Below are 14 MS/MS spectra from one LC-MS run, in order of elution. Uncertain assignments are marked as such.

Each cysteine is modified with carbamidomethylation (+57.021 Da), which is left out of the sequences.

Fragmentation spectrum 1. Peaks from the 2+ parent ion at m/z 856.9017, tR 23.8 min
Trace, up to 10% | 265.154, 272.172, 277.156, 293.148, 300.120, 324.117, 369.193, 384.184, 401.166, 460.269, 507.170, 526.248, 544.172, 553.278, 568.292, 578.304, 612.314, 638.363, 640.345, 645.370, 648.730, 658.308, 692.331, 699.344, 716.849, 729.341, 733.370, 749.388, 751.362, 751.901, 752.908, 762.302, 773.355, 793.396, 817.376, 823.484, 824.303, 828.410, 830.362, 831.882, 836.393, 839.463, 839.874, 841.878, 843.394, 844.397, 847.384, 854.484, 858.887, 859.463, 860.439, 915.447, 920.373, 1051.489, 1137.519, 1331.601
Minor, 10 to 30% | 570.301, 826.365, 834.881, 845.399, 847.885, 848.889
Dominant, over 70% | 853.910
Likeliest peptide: no peptide assigned

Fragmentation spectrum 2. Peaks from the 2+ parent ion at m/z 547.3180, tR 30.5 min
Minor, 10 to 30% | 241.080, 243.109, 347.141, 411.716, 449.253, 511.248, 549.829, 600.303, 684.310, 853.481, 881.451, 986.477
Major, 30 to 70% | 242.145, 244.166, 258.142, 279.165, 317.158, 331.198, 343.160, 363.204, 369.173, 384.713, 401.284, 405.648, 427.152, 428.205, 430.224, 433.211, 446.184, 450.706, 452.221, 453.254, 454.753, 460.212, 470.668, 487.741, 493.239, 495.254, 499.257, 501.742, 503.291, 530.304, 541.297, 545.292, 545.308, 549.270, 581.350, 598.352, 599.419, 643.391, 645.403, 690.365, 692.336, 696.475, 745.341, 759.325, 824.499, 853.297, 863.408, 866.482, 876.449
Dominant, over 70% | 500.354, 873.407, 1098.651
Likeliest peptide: no reliable match

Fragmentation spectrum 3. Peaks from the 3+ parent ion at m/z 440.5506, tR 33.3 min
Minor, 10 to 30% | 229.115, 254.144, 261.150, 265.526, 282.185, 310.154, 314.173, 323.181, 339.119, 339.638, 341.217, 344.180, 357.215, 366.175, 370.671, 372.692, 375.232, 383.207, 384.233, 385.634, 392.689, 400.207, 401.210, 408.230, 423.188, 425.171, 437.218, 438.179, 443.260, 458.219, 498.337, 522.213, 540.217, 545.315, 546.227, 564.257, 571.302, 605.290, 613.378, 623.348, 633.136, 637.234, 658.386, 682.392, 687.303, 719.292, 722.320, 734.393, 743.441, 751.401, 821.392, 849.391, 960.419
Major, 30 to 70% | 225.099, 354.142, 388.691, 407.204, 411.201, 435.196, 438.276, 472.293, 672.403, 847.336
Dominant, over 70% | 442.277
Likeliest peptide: none found

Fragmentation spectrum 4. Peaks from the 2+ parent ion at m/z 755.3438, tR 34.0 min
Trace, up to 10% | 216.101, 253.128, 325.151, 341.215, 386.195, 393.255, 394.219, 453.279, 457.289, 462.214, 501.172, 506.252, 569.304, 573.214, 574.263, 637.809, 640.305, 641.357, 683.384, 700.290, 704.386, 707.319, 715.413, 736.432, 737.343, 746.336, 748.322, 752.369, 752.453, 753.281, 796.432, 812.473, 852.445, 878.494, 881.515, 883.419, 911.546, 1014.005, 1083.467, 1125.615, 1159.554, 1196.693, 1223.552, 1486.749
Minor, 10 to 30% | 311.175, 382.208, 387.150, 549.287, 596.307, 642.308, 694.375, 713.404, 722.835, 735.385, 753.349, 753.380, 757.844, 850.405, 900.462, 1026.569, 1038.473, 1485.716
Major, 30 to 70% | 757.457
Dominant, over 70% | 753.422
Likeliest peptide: SAGAGQGMDSVLM(+15.99)GGR (confidence 90%)
Labelled peaks:
1038.47	y10
735.39	y7
549.29	y5
850.41	y8
1223.55	y12
746.34	precursor-H2O 2+
1159.55	y12-CH4SO
216.10	b3

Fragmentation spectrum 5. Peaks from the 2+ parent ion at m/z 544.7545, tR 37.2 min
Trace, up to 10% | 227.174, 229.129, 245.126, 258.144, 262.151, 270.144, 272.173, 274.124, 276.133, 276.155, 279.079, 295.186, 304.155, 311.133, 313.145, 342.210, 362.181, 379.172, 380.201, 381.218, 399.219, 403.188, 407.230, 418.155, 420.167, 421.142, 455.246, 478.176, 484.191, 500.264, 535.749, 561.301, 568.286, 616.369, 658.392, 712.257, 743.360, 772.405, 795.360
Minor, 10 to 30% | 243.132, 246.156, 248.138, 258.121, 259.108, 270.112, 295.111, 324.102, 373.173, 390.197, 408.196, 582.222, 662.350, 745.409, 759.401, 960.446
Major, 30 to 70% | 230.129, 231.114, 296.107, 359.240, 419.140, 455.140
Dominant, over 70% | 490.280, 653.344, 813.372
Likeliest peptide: QFCYMIAR (confidence 99%)
Labelled peaks:
653.34	y5
813.37	y6
490.28	y4
359.24	y3
455.14	int. CYM
419.14	b3-NH3
296.11	int. CY-CO
248.14	a2
258.12	b2-H2O
259.11	b2-NH3
324.10	int. CY
295.11	int. YM
960.45	y7
246.16	y2
408.20	int. YMI
535.75	precursor-H2O 2+
342.21	y3-NH3
229.13	y2-NH3
418.16	b3-H2O
712.26	b5-H2O
276.13	b2

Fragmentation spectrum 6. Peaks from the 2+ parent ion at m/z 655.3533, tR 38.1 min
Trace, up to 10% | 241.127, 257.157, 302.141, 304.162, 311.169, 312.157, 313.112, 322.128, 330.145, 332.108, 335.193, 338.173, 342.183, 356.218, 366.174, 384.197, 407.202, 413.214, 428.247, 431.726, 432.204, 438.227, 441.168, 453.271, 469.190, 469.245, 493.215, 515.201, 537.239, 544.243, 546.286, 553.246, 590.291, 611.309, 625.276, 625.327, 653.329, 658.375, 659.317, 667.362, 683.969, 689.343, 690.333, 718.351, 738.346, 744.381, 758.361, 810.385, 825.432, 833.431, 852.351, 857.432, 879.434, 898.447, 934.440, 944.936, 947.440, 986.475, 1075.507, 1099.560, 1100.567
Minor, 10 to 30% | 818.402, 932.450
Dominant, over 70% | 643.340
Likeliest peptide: unidentified

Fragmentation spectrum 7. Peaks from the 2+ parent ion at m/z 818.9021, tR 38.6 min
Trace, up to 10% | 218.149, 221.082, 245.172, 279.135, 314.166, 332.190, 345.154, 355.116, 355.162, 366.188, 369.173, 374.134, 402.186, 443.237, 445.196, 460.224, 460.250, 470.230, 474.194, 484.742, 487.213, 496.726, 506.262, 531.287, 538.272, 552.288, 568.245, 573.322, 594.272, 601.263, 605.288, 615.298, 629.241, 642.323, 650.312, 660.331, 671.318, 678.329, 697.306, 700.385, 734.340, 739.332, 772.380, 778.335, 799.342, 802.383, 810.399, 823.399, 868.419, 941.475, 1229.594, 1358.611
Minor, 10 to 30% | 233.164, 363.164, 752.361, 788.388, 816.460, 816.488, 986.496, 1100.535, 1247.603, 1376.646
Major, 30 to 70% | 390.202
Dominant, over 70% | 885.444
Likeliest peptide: no confident match

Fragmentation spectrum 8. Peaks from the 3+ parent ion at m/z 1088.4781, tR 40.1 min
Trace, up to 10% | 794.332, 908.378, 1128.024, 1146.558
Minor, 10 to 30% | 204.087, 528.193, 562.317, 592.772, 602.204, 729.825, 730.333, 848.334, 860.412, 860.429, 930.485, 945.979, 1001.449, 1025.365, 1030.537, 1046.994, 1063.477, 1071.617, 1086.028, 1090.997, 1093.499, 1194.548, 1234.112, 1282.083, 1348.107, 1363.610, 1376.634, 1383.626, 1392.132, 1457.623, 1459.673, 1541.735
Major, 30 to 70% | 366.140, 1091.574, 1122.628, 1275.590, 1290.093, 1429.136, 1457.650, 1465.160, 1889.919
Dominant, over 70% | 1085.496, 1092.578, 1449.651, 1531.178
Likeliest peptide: unidentified

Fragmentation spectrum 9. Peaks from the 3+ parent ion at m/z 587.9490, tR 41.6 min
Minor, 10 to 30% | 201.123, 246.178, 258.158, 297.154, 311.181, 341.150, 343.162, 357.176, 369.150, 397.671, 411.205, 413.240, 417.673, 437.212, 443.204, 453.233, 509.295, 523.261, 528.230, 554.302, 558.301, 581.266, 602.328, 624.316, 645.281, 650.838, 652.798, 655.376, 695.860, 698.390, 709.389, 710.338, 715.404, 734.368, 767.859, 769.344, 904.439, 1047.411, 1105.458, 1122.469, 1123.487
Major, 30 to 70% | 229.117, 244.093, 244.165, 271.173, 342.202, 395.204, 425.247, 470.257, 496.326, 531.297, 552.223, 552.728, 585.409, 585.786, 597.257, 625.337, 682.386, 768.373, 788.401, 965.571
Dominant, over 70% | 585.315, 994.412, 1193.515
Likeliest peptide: unidentified

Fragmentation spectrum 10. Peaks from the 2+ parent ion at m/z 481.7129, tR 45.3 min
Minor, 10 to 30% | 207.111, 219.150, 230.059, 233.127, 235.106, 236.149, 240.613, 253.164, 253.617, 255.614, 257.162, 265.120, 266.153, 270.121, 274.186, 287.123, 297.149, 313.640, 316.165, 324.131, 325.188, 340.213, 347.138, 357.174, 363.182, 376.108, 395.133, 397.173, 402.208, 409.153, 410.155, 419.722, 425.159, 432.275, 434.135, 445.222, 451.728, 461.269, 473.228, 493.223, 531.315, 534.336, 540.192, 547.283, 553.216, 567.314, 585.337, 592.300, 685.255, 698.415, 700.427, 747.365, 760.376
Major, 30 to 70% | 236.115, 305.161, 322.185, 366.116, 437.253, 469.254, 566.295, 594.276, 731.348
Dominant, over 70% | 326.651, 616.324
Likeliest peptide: ACDFFFR (confidence 75%); none of these (confidence 25%)
Labelled peaks:
616.32	y4
731.35	y5
469.25	y3
305.16	y2-NH3
322.19	y2
357.17	y5-H2O 2+

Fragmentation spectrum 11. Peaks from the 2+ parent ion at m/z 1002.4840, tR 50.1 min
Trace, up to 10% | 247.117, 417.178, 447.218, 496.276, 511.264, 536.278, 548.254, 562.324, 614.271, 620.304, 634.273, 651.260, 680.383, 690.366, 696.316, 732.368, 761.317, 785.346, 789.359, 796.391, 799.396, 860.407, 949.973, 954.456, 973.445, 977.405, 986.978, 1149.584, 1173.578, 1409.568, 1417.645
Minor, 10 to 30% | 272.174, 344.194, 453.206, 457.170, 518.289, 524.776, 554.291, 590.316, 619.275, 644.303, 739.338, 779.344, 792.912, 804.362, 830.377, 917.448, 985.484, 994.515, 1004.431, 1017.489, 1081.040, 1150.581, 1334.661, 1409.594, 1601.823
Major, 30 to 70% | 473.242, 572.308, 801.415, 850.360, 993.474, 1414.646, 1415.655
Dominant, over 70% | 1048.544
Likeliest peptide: ELFTVPYHEVNWNEAR (confidence 40%); none of these (confidence 60%)
Labelled peaks:
1415.66	y11 iso1
1414.65	y11
572.31	b5-H2O
473.24	b4-H2O
993.47	precursor-H2O 2+
590.32	b5
1017.49	y8
562.32	a5
789.36	y6

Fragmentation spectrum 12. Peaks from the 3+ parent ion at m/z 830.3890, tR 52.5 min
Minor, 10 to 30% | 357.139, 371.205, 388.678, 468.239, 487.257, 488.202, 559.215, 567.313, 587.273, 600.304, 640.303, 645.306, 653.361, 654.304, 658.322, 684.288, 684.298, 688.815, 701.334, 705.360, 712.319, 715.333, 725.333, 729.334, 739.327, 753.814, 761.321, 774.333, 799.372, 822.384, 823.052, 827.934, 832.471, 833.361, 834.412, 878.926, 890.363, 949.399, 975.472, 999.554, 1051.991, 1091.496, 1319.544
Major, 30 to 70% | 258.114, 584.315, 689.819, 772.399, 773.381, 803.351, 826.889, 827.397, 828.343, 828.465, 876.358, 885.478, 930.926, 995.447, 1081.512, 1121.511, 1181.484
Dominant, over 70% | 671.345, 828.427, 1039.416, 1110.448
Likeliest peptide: IEENTAAM(+15.99)AAADDWVLTSPPAGSR (confidence 90%)
Labelled peaks:
671.35	y7
885.48	y9
584.32	y6
772.40	y8
729.33	b7
1319.54	b13
487.26	y5
712.32	b7-NH3
587.27	b5
640.30	b6-H2O
Further peaks fit a co-eluting peptide: SESAFKDDQIWAAYDDADGMPR (3+, m/z 830.03): y7 761.32, y9 1039.42, y10 1110.45, b10 1121.51, y11 1181.48

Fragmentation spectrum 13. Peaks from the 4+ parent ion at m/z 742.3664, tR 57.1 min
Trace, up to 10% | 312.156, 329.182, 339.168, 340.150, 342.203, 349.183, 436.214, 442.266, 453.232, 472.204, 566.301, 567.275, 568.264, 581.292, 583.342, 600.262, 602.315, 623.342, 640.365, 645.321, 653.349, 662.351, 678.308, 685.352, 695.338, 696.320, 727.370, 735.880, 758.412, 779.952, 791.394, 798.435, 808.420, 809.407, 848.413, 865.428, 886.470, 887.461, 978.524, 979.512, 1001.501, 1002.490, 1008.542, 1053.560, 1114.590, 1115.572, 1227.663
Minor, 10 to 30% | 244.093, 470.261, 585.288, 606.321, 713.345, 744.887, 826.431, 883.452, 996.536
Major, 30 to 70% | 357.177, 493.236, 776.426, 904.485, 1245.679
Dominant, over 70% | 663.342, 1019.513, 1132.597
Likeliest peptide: DQPMTESAPESELSPKSGVQSPPDLLNL (confidence 35%); none of these (confidence 65%)
Labelled peaks:
776.43	y15 2+
244.09	b2
996.54	y9
979.51	y9-NH3
342.20	y3-NH3
978.52	y9-H2O

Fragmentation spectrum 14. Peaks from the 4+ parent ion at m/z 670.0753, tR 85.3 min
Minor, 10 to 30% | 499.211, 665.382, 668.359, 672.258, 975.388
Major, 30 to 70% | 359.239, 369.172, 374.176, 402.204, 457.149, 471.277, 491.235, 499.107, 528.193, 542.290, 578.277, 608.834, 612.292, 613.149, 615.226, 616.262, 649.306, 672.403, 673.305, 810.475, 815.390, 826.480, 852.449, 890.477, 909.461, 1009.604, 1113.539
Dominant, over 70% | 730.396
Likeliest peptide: QSEEASIDDLMELVQQIVAFHM(+15.99)K (confidence 90%)
Labelled peaks:
649.31	y5
374.18	int. LME
578.28	y4
909.46	y15 2+
528.19	b5-NH3
608.83	y10 2+
457.15	b4-NH3
615.23	b6-NH3
665.38	y11 2+
975.39	b9

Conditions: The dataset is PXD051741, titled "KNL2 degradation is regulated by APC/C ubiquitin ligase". This one is from Arabidopsis thaliana. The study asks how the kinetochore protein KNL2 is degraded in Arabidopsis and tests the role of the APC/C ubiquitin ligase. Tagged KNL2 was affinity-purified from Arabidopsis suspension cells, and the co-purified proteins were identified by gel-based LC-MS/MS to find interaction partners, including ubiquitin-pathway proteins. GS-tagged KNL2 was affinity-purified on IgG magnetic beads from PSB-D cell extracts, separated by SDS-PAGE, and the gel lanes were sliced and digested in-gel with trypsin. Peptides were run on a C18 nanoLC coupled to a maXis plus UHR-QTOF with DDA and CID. The sample: extract: IgG bead affinity purification, in-gel tryptic digest. Digestion enzyme: trypsin. The instrument in this experiment was maXis.